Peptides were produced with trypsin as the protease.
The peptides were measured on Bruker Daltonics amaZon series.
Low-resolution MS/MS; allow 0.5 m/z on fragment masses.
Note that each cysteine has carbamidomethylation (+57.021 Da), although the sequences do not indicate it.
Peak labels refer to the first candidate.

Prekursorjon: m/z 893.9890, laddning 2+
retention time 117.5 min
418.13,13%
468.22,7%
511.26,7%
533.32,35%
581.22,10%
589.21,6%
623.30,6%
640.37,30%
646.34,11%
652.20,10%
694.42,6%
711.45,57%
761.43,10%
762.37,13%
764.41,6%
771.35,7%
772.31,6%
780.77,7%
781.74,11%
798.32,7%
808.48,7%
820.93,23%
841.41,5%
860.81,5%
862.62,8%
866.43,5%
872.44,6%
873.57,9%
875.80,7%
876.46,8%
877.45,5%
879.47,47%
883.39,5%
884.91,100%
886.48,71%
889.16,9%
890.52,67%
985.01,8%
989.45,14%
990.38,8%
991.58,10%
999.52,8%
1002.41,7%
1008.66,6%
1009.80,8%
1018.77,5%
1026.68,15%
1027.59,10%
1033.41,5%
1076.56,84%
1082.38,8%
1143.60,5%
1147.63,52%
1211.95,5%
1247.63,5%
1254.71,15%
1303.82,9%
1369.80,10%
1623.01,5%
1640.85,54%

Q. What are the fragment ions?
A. 418.13 [y4]; 533.32 [y5 +D]; 646.34 [y6 +I]; 761.43 [y7 +D]; 890.52 [y8 +E]; 989.45 [y9 +V]; 1076.56 [y10 +S]; 1147.63 [y11 +A]; 1303.82 [y13 +GV]; 640.37 [b6]; 711.45 [b7 +A]; 798.32 [b8 +S]; 1026.68 [b10 +VE]; 1254.71 [b12 +DI]; 1369.80 [b13 +D]; 1640.85 [b16 +TAV]; 872.44 [y8-H2O]; 623.30 [b6-NH3]; 694.42 [b7-NH3]; 879.47 [b9-H2O]; 1008.66 [b10-H2O]; 884.91 [parent-H2O++]; 990.38 [y9 M+1]; 1027.59 [b10 M+1]

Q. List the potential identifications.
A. LLQEGVASVEDIDTAVK
Certainty: confident
Next best: none